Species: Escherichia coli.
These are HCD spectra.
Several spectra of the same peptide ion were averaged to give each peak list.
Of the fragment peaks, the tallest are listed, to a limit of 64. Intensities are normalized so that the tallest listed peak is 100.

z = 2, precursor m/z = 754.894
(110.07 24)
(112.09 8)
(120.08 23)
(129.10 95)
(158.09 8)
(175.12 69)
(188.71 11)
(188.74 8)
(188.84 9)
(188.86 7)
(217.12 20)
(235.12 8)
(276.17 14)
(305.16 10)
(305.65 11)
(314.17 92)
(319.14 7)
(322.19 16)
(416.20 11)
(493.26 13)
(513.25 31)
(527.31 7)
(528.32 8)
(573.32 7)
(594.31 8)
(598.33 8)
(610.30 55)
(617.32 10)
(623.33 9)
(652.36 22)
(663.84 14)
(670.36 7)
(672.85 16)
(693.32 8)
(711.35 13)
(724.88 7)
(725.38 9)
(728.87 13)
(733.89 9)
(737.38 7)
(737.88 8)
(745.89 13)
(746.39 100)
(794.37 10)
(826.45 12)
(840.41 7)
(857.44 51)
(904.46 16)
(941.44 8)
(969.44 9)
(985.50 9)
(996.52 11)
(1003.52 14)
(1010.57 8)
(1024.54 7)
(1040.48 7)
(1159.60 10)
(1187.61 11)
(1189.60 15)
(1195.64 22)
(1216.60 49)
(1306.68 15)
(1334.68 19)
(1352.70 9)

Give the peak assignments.
746.39  parent-NH3++
175.12  y1
857.44  y6
1216.60  y9-NH3
120.08  immonium F
652.36  b5
1334.68  b10
672.85  y10-NH3++
322.19  y2
1306.68  a10
276.17  b2
745.89  parent-H2O++
1187.61  b9
996.52  y7-NH3
305.16  y2-NH3
617.32  y9++
594.31  b9++
158.09  y1-NH3
112.09  immonium R-NH3
1024.54  b8
840.41  y6-NH3

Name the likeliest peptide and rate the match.
FKGYRPQFYFR (firm, 99%)

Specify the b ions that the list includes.
b2, b5, b8, b9 and b10.

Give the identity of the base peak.
m/z 746.39 is assigned as parent-NH3++, that is, the whole peptide after loss of ammonia.

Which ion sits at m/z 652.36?
Identity of m/z 652.36: b5 - the first 5 residues (FKGYR), charge 1+.

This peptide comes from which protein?
Elongation factor Tu 2 (tufB, P0CE48), residues 324 to 334; it is shared, with other genes numbering 1.